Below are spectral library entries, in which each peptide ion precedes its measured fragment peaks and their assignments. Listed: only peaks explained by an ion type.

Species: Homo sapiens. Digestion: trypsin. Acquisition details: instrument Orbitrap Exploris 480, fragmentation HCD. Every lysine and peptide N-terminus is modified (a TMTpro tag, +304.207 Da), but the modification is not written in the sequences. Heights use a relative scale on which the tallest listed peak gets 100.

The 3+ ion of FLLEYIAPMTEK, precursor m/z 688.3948
120.081 45 immonium F
136.076 100 immonium Y
169.098 7 int AP
201.106 14 int PM-CO
229.101 11 int PM
305.215 14 intact tag
451.320 30 y1
452.283 22 b1
565.367 41 b2
580.364 17 y2
678.449 31 b3
681.410 29 y3
779.493 6 a4
807.494 86 b4
812.453 10 y4
909.506 21 y5
942.560 11 a5
970.557 45 b5
Est. probability: 99%

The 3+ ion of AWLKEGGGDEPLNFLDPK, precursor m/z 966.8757
120.081 9 immonium F
159.092 3 immonium W
305.214 30 intact tag
325.188 5 int PLN
348.258 5 a1
376.252 25 b1
451.320 18 y1
548.373 100 y2
554.362 4 b4++
562.331 10 b2
663.400 10 y3
675.415 10 b3
761.929 14 b9++
826.448 10 b10++
887.458 4 y14-H2O++
Est. probability: 99%

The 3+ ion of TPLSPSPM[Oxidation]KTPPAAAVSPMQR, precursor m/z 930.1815
112.087 9 immonium R-NH3
157.109 10 y1-H2O
175.119 61 y1
266.151 8 int PPA
305.215 49 intact tag
378.268 13 a1
406.263 76 b1
408.225 11 int PPAAA
514.245 11 y4-NH3
531.271 19 y4
616.399 20 b3
618.302 9 y5
685.422 8 b4-H2O
703.433 26 b4
788.407 9 y7
859.454 14 y8
908.847 10 precursor-CH4SO+++
1027.533 26 y10
1124.588 100 y11
1225.636 16 y12
Est. probability: 99%